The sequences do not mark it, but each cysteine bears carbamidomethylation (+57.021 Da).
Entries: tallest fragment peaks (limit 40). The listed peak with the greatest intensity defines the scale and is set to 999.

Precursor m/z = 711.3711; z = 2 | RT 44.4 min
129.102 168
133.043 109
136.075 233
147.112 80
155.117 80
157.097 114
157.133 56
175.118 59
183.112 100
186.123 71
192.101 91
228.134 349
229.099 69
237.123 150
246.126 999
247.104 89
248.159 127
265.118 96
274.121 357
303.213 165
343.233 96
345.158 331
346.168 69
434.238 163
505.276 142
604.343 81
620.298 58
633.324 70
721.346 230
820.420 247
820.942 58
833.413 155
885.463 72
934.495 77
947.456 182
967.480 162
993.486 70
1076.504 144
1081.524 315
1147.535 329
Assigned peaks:
175.118  y1 +R
303.213  y2 +K
620.298  y5 +SDD
721.346  y6 +T
820.420  y7 +V
967.480  y8 +F
1081.524  y9 +N
633.324  y11^2 +AI
157.097  b2 +GV
228.134  b3 +A
129.102  a2
Call: GVAINFVTSDDKR (0.99)
Modifications: none | Chemical formula: C61H100N18O21 | Theoretical neutral mass: 1420.7310 Da | Precursor error: -2.4 ppm | Intensity explained: 29% | Cleavages seen: 9 of 12 | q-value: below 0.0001 | Order taken from the database: G1-V2, S9-D11
Looks chimeric with: CLAENGGDVAWTK, 2+, precursor 710.83. Ions: y1 147.112, y2 248.159, b2 274.121, b3 345.158, y3 434.238, y4 505.276, y5 604.343, y8 833.413, y9 947.456, y10 1076.504, y11 1147.535

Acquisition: The origin of the sample is Nasonia vitripennis. The sample was digested using trypsin. MS used: Q Exactive HF.